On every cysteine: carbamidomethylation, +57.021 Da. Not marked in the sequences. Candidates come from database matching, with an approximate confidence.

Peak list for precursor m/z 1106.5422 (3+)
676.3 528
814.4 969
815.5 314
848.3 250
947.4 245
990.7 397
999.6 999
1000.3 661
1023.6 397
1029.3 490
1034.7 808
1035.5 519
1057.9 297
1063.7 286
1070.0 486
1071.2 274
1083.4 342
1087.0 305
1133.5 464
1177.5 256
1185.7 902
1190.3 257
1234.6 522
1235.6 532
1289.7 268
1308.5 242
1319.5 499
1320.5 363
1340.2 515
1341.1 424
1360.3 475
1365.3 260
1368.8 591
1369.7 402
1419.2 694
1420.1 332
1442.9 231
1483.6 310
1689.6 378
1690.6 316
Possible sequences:
1. VDHQTGPIVWGEPGTN(deam)GQHAFYQLIHQGTK at M+1: fairly high, 90%
Mods: deamidation on N16
Share of listed intensity explained: 55%
Observed mass: 3316.605 Da (M+1 peak)
Interpreted peaks: 1234.6 (y10), 814.4 (y14^2), 999.6 (y18^2), 1063.7 (y19^2), 1185.7 (y21^2), 1235.6 (y22^2), 1340.2 (y24^2), 1368.8 (y25^2), 1419.2 (y26^2), 1483.6 (y27^2), 848.3 (b8), 947.4 (b9), 1133.5 (b10), 1190.3 (b11), 1319.5 (b12), 1689.6 (b16), 1308.5 (b24-18^2), 1365.3 (b25-18^2), 1442.9 (b26^2 or y12), 1320.5 (b12 13C), 1690.6 (b16 13C)

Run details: Digestion of the proteins employed trypsin. The method of fragmentation was CID. Low-resolution MS/MS; allow 0.5 m/z on fragment masses.